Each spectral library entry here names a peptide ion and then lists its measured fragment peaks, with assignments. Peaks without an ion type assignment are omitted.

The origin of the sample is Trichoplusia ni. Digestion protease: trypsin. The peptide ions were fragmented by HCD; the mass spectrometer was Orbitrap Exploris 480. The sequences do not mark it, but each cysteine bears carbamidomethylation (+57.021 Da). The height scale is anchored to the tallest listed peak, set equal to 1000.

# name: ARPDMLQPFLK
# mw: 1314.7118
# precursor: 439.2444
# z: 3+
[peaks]
(120.081 154) [imm F]
(129.102 160) [y1-H2O]
(130.086 82) [y1-NH3]
(147.113 205) [y1]
(211.119 116) [b2-NH3]
(213.087 35) [PD internal]
(217.133 181) [PF-CO internal]
(228.145 85) [b2]
(242.150 42) [LQ internal]
(242.186 43) [y2-H2O]
(245.128 331) [PF internal]
(252.662 117) [y4²⁺]
(260.196 242) [y2]
(344.127 23) [PDM internal]
(358.212 117) [PFL internal]
(407.265 146) [y3]
(504.317 601) [y4]
(543.270 67) [a5]
(571.265 1000) [b5]
(615.350 228) [y5-NH3]
(656.354 174) [a6]
(684.349 360) [b6]
(745.460 33) [y6]
(784.416 27) [a7]
(812.409 58) [b7]
Assignment confidence: almost certain, 99%

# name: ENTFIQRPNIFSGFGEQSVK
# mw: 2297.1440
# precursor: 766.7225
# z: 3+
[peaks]
(120.081 1000) [imm F]
(129.102 240) [y1-H2O]
(130.086 223) [y1-NH3]
(147.113 475) [y1]
(216.098 153) [a2]
(221.128 141) [TF-CO internal]
(226.082 418) [b2-H2O]
(244.093 322) [b2]
(249.123 147) [TF internal]
(327.130 408) [b3-H2O]
(333.213 182) [y3]
(345.141 147) [b3]
(461.271 181) [y4]
(474.197 295) [b4-H2O]
(647.336 363) [y6]
(783.409 261) [y14²⁺]
(794.403 135) [y7]
(838.927 284) [y15-NH3²⁺]
(847.436 615) [y15²⁺]
(851.425 346) [y8]
(903.978 794) [y16²⁺]
(938.455 780) [y9]
(977.511 592) [y17²⁺]
(1028.039 268) [y18²⁺]
(1028.539 432) [y18²⁺ 13C]
(1082.534 143) [b9-H2O]
(1085.528 388) [y10]
(1409.709 170) [y13]
Assignment confidence: almost certain, 99%

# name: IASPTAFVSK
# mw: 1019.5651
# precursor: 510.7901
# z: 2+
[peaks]
(120.081 298) [imm F]
(129.102 668) [y1-H2O]
(130.086 330) [y1-NH3]
(147.113 382) [y1]
(157.133 1000) [a2]
(185.128 758) [b2]
(234.144 228) [y2]
(272.160 234) [b3]
(375.214 475) [y7²⁺]
(409.724 542) [y8-H2O²⁺]
(480.281 420) [y4]
(652.368 394) [y6]
(749.421 452) [y7]
(836.449 606) [y8]
(907.490 280) [y9]
Assignment confidence: almost certain, 99%

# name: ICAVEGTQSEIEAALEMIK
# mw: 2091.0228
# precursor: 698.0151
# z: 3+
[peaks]
(129.102 649) [y1-H2O]
(130.086 516) [y1-NH3]
(133.043 494) [imm C(cam)]
(147.113 715) [y1]
(260.197 285) [y2]
(274.122 359) [b2]
(520.280 348) [y4]
(633.364 320) [y5]
(704.404 366) [y6]
(775.440 882) [y7]
(904.482 1000) [y8]
(1017.570 477) [y9]
Assignment confidence: almost certain, 99%

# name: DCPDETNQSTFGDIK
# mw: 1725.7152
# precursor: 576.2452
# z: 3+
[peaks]
(120.081 450) [imm F]
(129.102 775) [y1-H2O]
(130.086 594) [y1-NH3]
(147.113 844) [y1]
(185.092 290) [PD-CO internal]
(189.087 288) [ST internal]
(213.086 602) [PD internal]
(248.069 558) [a2]
(260.196 981) [y2]
(276.064 1000) [b2]
(320.124 405) [FGD internal]
(342.129 617) [PDE internal]
(421.169 179) [TFGD internal]
(432.245 505) [y4]
(443.177 347) [PDET internal]
(557.220 240) [PDETN internal]
(579.313 733) [y5]
(617.189 174) [b5]
(680.360 767) [y6]
(767.394 891) [y7]
(895.454 190) [y8]
Assignment confidence: almost certain, 99%